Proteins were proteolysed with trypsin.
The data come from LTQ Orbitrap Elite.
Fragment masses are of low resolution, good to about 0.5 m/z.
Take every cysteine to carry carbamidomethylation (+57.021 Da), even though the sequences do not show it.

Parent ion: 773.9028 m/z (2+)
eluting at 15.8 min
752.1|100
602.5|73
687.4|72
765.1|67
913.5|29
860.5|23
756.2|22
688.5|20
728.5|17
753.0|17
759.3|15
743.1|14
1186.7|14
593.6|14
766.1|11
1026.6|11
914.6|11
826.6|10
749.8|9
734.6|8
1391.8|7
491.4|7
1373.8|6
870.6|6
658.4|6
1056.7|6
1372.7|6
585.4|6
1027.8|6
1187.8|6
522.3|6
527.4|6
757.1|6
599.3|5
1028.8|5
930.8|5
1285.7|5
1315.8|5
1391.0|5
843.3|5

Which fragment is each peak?
m/z 491.4: y(5)
m/z 687.4: y(7) +PV
m/z 522.3: y(10)(2+) +ISR
m/z 602.5: y(11)(2+) +C
m/z 860.5: b(7)
m/z 1056.7: b(9) +PV
m/z 1285.7: b(12) +SAA
m/z 1372.7: b(13) +S
m/z 826.6: y(8)-17
m/z 913.5: y(9)-17
m/z 1026.6: y(10)-17
m/z 593.6: y(11)-18(2+)
m/z 1315.8: y(12)-17
m/z 599.3: b(5)-18
m/z 1186.7: y(11)-17 or a(11)
m/z 765.1: precursor-18(2+)
m/z 688.5: y(7) M+1
m/z 914.6: y(9)-17 M+1
m/z 1027.8: y(10)-17 M+1

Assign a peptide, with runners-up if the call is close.
TLECISRPVSAASR 99%